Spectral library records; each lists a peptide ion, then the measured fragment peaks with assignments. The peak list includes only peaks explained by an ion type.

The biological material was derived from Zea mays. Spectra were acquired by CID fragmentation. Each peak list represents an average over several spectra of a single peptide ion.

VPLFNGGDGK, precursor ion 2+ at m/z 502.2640
229.085 12 internal NGG
433.197 22 y5
443.714 21 y9-H2O++
452.720 91 y9++
547.242 26 y6
694.305 100 y7
800.385 14 b8
807.388 98 y8
904.436 49 y9
Probability correct: 0.99